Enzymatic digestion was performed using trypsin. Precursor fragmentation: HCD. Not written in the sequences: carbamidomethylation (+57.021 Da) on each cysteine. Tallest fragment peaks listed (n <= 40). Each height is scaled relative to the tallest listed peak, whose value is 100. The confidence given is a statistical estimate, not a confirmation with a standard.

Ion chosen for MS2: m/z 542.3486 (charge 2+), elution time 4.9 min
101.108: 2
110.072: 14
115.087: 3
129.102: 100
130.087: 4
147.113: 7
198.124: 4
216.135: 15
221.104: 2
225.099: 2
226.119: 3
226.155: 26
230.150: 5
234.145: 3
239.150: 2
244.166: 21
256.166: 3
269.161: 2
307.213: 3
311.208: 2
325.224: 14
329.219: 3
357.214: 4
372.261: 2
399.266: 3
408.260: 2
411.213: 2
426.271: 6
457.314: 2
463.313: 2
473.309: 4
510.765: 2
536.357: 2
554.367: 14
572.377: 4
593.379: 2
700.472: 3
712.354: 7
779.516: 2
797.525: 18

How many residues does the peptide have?
10 residues.

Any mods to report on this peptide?
No, nothing to report.

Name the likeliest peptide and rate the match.
ASKPKVTKPK
Confidence: confident

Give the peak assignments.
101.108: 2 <Imm-K>
110.072: 14 <unknown>
115.087: 3 <unknown>
129.102: 100 <y1-H2O>
130.087: 4 <y1-NH3>
147.113: 7 <y1>
198.124: 4 <unknown>
216.135: 15 <unknown>
221.104: 2 <unknown>
225.099: 2 <unknown>
226.119: 3 <unknown>
226.155: 26 <y2-H2O>
230.150: 5 <unknown>
234.145: 3 <unknown>
239.150: 2 <unknown>
244.166: 21 <y2>
256.166: 3 <unknown>
269.161: 2 <b3-H2O>
307.213: 3 <unknown>
311.208: 2 <int(KVT-H2O)>
325.224: 14 <int(PKV)>
329.219: 3 <int(KVT)>
357.214: 4 <unknown>
372.261: 2 <y3>
399.266: 3 <y7++>
408.260: 2 <unknown>
411.213: 2 <unknown>
426.271: 6 <int(PKVT)>
457.314: 2 <int(KVTK)>
463.313: 2 <y8++>
473.309: 4 <y4>
510.765: 2 <unknown>
536.357: 2 <unknown>
554.367: 14 <y5-H2O>
572.377: 4 <y5>
593.379: 2 <b6-H2O>
700.472: 3 <y6>
712.354: 7 <unknown>
779.516: 2 <y7-H2O>
797.525: 18 <y7>

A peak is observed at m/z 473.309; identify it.
The peak at m/z 473.309 is y4: the last 4 residues (TKPK), charge 1+.